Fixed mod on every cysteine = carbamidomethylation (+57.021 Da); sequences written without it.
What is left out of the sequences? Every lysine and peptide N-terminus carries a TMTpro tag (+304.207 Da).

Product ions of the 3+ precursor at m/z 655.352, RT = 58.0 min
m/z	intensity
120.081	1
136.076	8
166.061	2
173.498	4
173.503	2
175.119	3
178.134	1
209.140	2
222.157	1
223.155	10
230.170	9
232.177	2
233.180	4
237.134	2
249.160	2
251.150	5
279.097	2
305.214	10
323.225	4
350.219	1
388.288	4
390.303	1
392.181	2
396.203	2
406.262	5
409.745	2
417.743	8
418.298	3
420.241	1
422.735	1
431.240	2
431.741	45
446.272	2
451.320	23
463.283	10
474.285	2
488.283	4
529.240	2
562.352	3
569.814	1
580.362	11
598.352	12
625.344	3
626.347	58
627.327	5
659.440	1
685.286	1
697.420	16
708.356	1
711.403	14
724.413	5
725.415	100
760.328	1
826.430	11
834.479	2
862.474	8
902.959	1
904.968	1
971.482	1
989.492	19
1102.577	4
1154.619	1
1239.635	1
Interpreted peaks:
451.320,y1 +K
580.362,y2 +E
711.403,y3 +M
826.430,y4 +D
989.492,y5 +Y
1102.577,y6 +I
1239.635,y7 +H
406.262,b1 +T
463.283,b2 +G
626.347,b3 +Y
725.415,b4 +V
862.474,b5 +H
431.741,b5²⁺
488.283,b6²⁺ +I
569.814,b7²⁺ +Y
627.327,b8²⁺ +D
562.352,y2-H2O
971.482,y5-H2O
422.735,b5-H2O²⁺
598.352,a3
697.420,a4
834.479,a5
209.140,VH-CO internal
223.155,HI-CO internal
237.134,VH internal
251.150,HI internal
279.097,YD internal
350.219,VHI internal
392.181,IYD internal
529.240,HIYD internal
136.076,Imm-Y
305.214,whole tag
Putative peptide: TGYVHIYDMEK
Confidence: 0.99
Modifications: only the fixed ones | Calculated monoisotopic mass: 1963.0370 Da | Intensity explained: 84% | Species: Rattus norvegicus | Measured neutral mass: 1963.034 Da

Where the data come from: This sample is of Rattus norvegicus origin. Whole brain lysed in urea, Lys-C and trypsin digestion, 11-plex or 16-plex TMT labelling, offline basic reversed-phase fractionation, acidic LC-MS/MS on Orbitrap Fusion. The proteins had been digested by trypsin. Acquisition: HCD on Orbitrap Fusion.